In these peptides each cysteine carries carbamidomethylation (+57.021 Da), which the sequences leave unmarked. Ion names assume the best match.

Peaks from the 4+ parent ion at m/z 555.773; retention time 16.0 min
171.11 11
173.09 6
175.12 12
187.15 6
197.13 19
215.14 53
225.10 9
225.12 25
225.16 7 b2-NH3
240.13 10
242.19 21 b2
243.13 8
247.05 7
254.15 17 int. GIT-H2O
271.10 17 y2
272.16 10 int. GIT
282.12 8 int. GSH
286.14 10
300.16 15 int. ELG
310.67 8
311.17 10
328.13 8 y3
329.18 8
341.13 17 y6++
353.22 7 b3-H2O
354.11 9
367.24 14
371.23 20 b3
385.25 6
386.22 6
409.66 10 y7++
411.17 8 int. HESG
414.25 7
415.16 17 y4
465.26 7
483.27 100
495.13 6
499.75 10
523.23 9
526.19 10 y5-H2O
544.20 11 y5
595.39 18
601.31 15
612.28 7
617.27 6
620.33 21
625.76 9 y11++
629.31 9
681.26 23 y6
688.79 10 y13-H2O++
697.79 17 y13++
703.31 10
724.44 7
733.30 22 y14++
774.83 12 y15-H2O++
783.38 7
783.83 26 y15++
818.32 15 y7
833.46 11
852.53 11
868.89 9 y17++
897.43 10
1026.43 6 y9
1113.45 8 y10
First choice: LKELGITAGSHSAHHHESGHD
Match confidence: 0.99
Modifications: none
Elemental formula: C93H142N32O32
Explained intensity: 41%
Backbone bonds with an ion: 15 of 20
Measured neutral mass: 2219.063 Da

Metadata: The study covers Candidatus Kuenenia stuttgartensis and Candidatus Brocadia sapporoensis. Sample details: material: enrichment culture biomass. Proteolysis: trypsin. The mass spectrometer used was Q Exactive, with HCD as the fragmentation method.